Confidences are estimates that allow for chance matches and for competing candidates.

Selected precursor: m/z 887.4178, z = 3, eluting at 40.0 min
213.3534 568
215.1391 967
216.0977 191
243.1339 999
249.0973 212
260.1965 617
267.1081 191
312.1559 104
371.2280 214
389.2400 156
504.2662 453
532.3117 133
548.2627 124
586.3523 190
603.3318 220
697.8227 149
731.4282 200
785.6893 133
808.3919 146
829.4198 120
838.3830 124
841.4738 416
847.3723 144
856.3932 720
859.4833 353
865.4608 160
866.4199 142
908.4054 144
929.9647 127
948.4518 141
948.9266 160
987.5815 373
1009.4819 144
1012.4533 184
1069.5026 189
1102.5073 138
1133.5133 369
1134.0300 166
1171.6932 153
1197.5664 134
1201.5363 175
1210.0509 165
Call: LESQEDTHGDDM(ox)DALKQKVDELK (highly likely)
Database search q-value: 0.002 | Protein's organism: Dreissena polymorpha | Precursor neutral mass: 2659.232 Da | Order not fixed by the main ion series: L1-E2, S3-D13, A14-L15, L22-K23
Identified fragments: 243.1339 b2+, 215.1391 a2+, 260.1965 y2+, 504.2662 y4+, 841.4738 y7-H2O+, 987.5815 y8+, 859.4833 y7+, 603.3318 y5+, 371.2280 y3-H2O+, 731.4282 y6+, 216.0977 int SQ, 586.3523 y10++, 389.2400 y3+, 1171.6932 y10+, 312.1559 b3-H2O+

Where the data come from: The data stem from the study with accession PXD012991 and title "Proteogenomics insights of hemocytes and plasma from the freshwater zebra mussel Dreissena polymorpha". The specimen is from Dreissena polymorpha. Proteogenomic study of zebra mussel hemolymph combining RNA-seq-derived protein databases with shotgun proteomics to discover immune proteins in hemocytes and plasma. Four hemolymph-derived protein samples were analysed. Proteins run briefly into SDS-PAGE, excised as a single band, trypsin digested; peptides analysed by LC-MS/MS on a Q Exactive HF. Peptides were produced with trypsin as the protease.